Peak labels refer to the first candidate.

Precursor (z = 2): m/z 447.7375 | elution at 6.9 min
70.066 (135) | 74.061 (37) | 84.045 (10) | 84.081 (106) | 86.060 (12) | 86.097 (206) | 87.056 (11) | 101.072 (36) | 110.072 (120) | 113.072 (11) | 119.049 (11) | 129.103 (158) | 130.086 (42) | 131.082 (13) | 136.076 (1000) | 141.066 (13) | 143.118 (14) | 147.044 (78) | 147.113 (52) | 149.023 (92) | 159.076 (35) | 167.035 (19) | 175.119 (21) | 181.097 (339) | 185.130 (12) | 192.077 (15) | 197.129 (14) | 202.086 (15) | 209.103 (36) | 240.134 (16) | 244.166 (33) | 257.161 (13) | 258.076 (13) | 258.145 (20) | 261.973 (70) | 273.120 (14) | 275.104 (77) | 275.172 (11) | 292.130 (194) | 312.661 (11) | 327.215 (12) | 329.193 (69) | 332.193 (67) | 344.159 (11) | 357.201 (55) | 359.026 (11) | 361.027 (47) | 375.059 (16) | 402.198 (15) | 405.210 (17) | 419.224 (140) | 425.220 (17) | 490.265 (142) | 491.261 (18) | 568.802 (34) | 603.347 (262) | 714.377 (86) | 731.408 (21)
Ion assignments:
  147.113 y1
  275.172 y2
  332.193 y3
  419.224 y4
  490.265 y5
  603.347 y6
  731.408 y7
  292.130 b2
  405.210 b3
  129.103 y1-H2O
  130.086 y1-NH3
  257.161 y2-H2O
  258.145 y2-NH3
  402.198 y4-NH3
  714.377 y7-NH3
  357.201 y7-H2O^2
  275.104 b2-NH3
  131.082 internal-AS-CO
  141.066 internal-AS-H2O
  159.076 internal-AS
  185.130 internal-LA
  273.120 internal-SGQ
  344.159 internal-ASGQ
  84.045 immonium Q-NH3
  84.081 immonium K-NH3
  86.097 immonium L/I
  101.072 immonium Q
  136.076 immonium Y
Candidates: {"YQLASGQK": "confident, 99%"}
Molecular formula: C39H63N11O13
Calculated mass: 893.4607 Da
Mass error: -0.3 ppm
Explained intensity: 68%
Source protein: Prolyl hydroxylase EGLN2 (EGLN2, Q96KS0)
Location: 387-394
Taxon: Homo sapiens
Stretches of unproven order: none

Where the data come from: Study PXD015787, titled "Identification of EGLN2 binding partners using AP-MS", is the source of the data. The sample originates from Homo sapiens. The study seeks substrates of the prolyl hydroxylase EglN2 in triple negative breast cancer by trapping enzyme-substrate complexes with DMOG (plus hypoxia) treatment. GST-control or GST-EglN2 pull-downs from HIF-1α-depleted breast cancer cells, under normoxia or hypoxia + DMOG, were analysed by LC-MS/MS to find binding partners. Sample details: material: cell lysate GST pull-down; extract: GST affinity purification, tryptic peptides. The protease here was trypsin. Fragment spectra were generated by HCD and measured on Q Exactive.